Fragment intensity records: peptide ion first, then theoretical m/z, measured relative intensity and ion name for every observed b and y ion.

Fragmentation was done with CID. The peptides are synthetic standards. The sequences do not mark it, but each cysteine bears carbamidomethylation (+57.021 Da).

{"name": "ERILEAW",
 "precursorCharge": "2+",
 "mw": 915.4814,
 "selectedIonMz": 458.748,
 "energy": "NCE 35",
 "peaks": [[205.097, 84, "y1"], [276.134, 56, "y2"], [286.151, 6, "b2"], [356.703, 3, "b6^2"], [399.235, 5, "b3"], [405.177, 16, "y3"], [512.319, 28, "b4"], [518.261, 4, "y4"], [631.345, 9, "y5"], [641.362, 49, "b5"], [712.399, 100, "b6"]]}

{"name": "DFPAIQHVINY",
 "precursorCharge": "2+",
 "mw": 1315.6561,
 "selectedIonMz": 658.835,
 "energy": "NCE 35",
 "peaks": [[263.103, 3, "b2"], [296.124, 22, "y2"], [360.155, 1, "b3"], [409.208, 4, "y3"], [431.193, 3, "b4"], [454.735, 1, "b8^2"], [508.277, 1, "y4"], [511.277, 3, "b9^2"], [527.788, 100, "y9^2"], [544.277, 7, "b5"], [568.298, 24, "b10^2"], [601.322, 3, "y10^2"], [645.336, 5, "y5"], [672.335, 2, "b6"], [773.394, 7, "y6"], [809.394, 3, "b7"], [886.478, 5, "y7"], [908.462, 10, "b8"], [957.515, 2, "y8"], [1021.547, 64, "b9"], [1054.568, 10, "y9"], [1135.589, 5, "b10"]]}

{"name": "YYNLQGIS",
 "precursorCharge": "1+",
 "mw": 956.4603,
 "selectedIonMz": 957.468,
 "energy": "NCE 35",
 "peaks": [[404.214, 9, "y4"], [441.177, 12, "b3"], [554.261, 15, "b4"], [682.320, 36, "b5"], [739.341, 15, "b6"], [852.425, 100, "b7"]]}

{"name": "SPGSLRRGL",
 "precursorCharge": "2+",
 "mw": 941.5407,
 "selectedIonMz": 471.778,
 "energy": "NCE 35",
 "peaks": [[185.092, 22, "b2"], [189.123, 5, "y2"], [242.114, 16, "b3"], [251.166, 4, "y4^2"], [299.669, 4, "b6^2"], [307.708, 6, "y5^2"], [329.146, 10, "b4"], [345.224, 28, "y3"], [351.224, 20, "y6^2"], [377.720, 54, "b7^2"], [379.735, 47, "y7^2"], [406.230, 100, "b8^2"], [428.262, 57, "y8^2"], [442.230, 24, "b5"], [501.326, 5, "y4"], [598.331, 19, "b6"], [614.410, 6, "y5"], [701.442, 5, "y6"], [754.432, 2, "b7"], [758.463, 5, "y7"], [811.453, 6, "b8"]]}

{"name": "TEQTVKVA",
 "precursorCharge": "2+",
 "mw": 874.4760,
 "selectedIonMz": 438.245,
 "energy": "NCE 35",
 "peaks": [[189.123, 35, "y2"], [231.098, 62, "b2"], [317.218, 25, "y3"], [323.200, 14, "y6^2"], [344.187, 12, "b6^2"], [359.156, 18, "b3"], [387.721, 6, "y7^2"], [393.721, 100, "b7^2"], [416.287, 33, "y4"], [460.204, 7, "b4"], [517.334, 41, "y5"], [559.272, 52, "b5"], [645.393, 93, "y6"], [687.367, 33, "b6"], [786.436, 32, "b7"]]}

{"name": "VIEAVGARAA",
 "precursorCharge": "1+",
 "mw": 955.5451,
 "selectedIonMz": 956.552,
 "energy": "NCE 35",
 "peaks": [[317.193, 2, "y3"], [342.202, 6, "b3"], [388.230, 2, "y4"], [413.239, 14, "b4"], [445.252, 1, "y5"], [512.308, 6, "b5"], [544.320, 9, "y6"], [569.329, 4, "b6"], [615.357, 100, "y7"], [640.366, 4, "b7"], [744.400, 6, "y8"], [796.468, 66, "b8"], [857.484, 4, "y9"], [867.505, 17, "b9"]]}

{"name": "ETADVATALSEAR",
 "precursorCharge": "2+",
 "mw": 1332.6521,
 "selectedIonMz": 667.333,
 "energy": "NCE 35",
 "peaks": [[246.156, 9, "y2"], [375.199, 18, "y3"], [417.162, 4, "b4"], [462.231, 59, "y4"], [516.230, 22, "b5"], [516.770, 4, "y10^2"], [552.288, 2, "y11^2"], [575.315, 44, "y5"], [587.267, 14, "b6"], [646.352, 39, "y6"], [688.315, 6, "b7"], [747.400, 63, "y7"], [759.352, 14, "b8"], [818.437, 100, "y8"], [872.436, 20, "b9"], [917.505, 13, "y9"], [959.468, 8, "b10"], [1032.532, 7, "y10"], [1088.511, 2, "b11"], [1103.569, 9, "y11"], [1159.548, 2, "b12"]]}

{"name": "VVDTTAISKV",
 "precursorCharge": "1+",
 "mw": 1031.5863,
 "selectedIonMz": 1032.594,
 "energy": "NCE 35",
 "peaks": [[314.171, 4, "b3"], [333.213, 7, "y3"], [415.219, 5, "b4"], [446.297, 21, "y4"], [516.266, 6, "b5"], [517.334, 23, "y5"], [587.304, 100, "b6"], [618.382, 14, "y6"], [700.388, 94, "b7"], [719.430, 80, "y7"], [787.420, 42, "b8"], [834.457, 34, "y8"], [915.515, 26, "b9"], [933.525, 36, "y9"]]}